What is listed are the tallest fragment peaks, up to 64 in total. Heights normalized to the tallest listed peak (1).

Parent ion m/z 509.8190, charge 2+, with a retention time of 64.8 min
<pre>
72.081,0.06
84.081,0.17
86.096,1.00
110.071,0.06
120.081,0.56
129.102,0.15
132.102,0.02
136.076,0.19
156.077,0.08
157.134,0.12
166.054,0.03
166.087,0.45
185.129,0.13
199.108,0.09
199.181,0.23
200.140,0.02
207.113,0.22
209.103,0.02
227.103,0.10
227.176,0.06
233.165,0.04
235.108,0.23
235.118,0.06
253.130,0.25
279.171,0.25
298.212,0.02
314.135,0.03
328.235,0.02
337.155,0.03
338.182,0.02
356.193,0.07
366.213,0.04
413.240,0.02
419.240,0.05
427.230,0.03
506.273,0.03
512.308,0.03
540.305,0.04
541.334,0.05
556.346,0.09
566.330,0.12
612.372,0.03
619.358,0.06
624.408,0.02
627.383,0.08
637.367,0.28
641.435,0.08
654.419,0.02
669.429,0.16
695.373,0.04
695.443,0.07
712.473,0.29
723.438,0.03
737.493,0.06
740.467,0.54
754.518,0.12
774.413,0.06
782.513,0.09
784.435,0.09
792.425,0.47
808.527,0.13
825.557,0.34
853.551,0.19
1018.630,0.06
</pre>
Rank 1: KAKDLLALF
P(correct): 99%
Molecular formula: C49H83N11O12; Mass error: +1.2 ppm; Share of listed intensity explained: 50%; Protein: ESF1 homolog (ESF1, Q9H501)
Annotation: 84.081 -> imm. K-NH3; 86.096 -> imm. L/I; 120.081 -> imm. F; 166.087 -> y1+; 200.140 -> b2+; 279.171 -> y2+; 298.212 -> internal LLA; 328.235 -> b3+; 413.240 -> internal DLLA; 556.346 -> b5+; 641.435 -> a6+; 669.429 -> b6+; 712.473 -> a7+; 723.438 -> b7-NH3+; 740.467 -> b7+; 825.557 -> a8+; 853.551 -> b8+; 1018.630 -> precursor+

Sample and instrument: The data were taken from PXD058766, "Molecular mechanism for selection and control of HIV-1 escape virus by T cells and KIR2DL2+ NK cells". The study's record names Homo sapiens and Human immunodeficiency virus 1. Sample details: strain: CD4.221-C*12:02; material: B lymphoblastoid cells; treatment: HIV-1 NL4-3 PolV472A infection; genotype: virus Pol V472A mutant; time: 3 days post infection; extract: HLA class I peptides (W6/32 immunoprecipitation); fraction: even fraction pool. Data were acquired on peptides that had not been treated with a protease. Mass spectrometer: Q Exactive HF.